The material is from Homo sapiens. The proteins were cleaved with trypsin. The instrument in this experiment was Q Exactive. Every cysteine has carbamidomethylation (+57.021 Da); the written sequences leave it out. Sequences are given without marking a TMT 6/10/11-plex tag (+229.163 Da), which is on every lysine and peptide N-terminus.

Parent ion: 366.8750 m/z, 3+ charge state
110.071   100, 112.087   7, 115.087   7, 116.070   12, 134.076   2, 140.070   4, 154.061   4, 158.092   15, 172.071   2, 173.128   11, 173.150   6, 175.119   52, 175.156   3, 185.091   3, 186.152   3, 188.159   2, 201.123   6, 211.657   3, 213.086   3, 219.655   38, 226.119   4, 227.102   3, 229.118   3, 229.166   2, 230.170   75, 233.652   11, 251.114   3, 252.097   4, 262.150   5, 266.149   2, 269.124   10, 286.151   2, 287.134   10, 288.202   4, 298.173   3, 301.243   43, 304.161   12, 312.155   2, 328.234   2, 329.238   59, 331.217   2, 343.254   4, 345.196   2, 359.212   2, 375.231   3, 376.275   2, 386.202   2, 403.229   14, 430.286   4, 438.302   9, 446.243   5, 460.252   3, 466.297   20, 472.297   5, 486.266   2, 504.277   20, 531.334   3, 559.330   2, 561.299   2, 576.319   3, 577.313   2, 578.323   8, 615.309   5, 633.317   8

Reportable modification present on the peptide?
Nope.

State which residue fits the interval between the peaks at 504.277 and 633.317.
The two peaks differ by 129.040; this matches glutamate (E), residue mass 129.043.

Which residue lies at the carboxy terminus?
Arginine (R)

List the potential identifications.
VHETVER - 0.99

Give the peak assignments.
[(110.071, "immonium H"), (112.087, "immonium R-17"), (158.092, "y1-17"), (173.128, "int(TV-28)"), (175.119, "y1"), (201.123, "int(TV)"), (229.118, "int(VE)"), (230.170, "whole tag"), (233.652, "b2^2"), (286.151, "y2-18"), (287.134, "y2-17"), (298.173, "b3^2"), (301.243, "a1"), (304.161, "y2"), (329.238, "b1"), (386.202, "y3-17"), (403.229, "y3"), (438.302, "a2"), (466.297, "b2"), (486.266, "y4-18"), (504.277, "y4"), (615.309, "y5-18"), (633.317, "y5")]

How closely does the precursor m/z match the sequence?
The error is 0.0 ppm, given a calculated m/z of 366.8750.